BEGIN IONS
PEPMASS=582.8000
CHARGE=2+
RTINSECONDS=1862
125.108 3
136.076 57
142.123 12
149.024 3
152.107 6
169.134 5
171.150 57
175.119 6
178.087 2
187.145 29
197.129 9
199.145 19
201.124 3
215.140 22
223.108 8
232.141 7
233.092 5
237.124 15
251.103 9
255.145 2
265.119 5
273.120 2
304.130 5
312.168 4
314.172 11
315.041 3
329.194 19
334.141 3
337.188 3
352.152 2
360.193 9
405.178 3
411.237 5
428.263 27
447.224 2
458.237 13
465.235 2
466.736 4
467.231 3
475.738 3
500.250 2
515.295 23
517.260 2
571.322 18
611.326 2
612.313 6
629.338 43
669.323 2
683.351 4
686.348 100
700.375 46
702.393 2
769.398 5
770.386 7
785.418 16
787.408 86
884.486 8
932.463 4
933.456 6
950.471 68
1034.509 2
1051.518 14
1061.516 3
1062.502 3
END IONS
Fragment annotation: y1 175.119; y2 232.141; y4 428.263; y5 515.295; y6 629.338; y7 700.375; y8 787.408; y9 950.471; y9 2+ 475.738; y10 1051.518; b2 215.140; b4 465.235; y4-NH3 411.237; y6-H2O 611.326; y6-NH3 612.313; y7-NH3 683.351; y8-H2O 769.398; y8-NH3 770.386; y9-H2O 932.463; y9-H2O 2+ 466.736; y10-H2O 2+ 517.260; b2-H2O 197.129; b3-H2O 360.193; b4-H2O 447.224; a2 187.145; internal-YS-CO 223.108; internal-YS-H2O 233.092; internal-TY-CO 237.124; internal-YS 251.103; internal-TY 265.119; internal-SAN 273.120; internal-TYS-H2O 334.141; internal-TYS 352.152; immonium Y 136.076
Peptide call: LTYSANSPVGR - 90%
Monoisotopic mass: 1163.5935 Da
Precursor mass error: -6.9 ppm
Explained intensity: 62%
From protein: Pancreatic adenocarcinoma up-regulated factor (ZG16B, Q96DA0)
Organism: Homo sapiens
Neutral mass: 1163.585 Da
Stretches of unproven order: P8-V9

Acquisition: Material from Homo sapiens was analysed. Fragmentation | HCD.